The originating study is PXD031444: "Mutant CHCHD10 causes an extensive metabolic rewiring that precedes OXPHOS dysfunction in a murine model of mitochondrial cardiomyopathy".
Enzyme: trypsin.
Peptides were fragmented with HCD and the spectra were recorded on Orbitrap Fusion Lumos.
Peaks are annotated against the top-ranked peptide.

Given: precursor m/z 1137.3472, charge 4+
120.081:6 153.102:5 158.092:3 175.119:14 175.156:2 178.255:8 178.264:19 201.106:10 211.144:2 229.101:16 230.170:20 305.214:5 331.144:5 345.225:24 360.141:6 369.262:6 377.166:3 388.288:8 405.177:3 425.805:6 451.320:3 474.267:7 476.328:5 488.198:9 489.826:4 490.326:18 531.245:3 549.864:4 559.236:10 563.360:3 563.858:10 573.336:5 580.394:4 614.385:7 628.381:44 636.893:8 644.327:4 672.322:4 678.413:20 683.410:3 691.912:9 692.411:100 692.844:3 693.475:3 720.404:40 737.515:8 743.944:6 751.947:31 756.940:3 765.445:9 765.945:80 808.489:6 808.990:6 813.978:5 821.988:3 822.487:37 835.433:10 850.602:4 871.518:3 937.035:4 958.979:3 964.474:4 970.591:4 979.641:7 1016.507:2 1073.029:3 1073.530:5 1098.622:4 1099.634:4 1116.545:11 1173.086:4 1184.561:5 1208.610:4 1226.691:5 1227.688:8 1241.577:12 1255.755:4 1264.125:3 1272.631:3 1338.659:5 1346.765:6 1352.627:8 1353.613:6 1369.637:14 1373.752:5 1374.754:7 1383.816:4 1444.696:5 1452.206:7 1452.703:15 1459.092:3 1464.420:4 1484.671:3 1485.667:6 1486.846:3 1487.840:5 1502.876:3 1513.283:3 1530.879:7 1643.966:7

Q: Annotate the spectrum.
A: {"120.081": "imm(F)", "158.092": "y(1)-NH3", "175.119": "y(1)", "201.106": "internal PM-CO", "211.144": "internal LP", "229.101": "internal PM", "305.214": "intact tag", "331.144": "internal MQA", "345.225": "y(3)", "360.141": "internal PMM", "369.262": "b(1)++", "405.177": "internal FEQ", "425.805": "b(2)++", "474.267": "y(4)", "488.198": "internal PMMQ", "490.326": "b(3)++", "559.236": "internal PMMQA", "563.858": "b(4)++", "573.336": "y(5)", "628.381": "b(5)++", "672.322": "internal PMMQAI", "683.410": "b(6)-H2O++", "692.411": "b(6)++", "720.404": "y(6)", "737.515": "b(1)", "756.940": "b(7)-H2O++", "765.945": "b(7)++", "813.978": "b(8)-NH3++", "822.487": "b(8)++", "835.433": "y(7)", "850.602": "b(2)", "958.979": "y(14)++", "964.474": "y(8)", "979.641": "b(3)", "1073.029": "y(16)++", "1073.530": "y(16)++ isotope", "1116.545": "y(17)++", "1173.086": "y(18)++", "1184.561": "y(10)", "1208.610": "y(19)++", "1241.577": "y(11)", "1255.755": "b(5)", "1264.125": "y(20)-NH3++", "1272.631": "y(20)++", "1369.637": "y(12)", "1383.816": "b(6)", "1452.206": "y(23)++", "1452.703": "y(23)++ isotope", "1484.671": "y(13)", "1485.667": "y(13) isotope", "1530.879": "b(7)", "1643.966": "b(8)"}

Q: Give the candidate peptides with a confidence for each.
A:
1. [TMTpro]-K[TMTpro]IEFEQFLPMMQAISNNK[TMTpro]DQGGYEDFVEGLR	0.99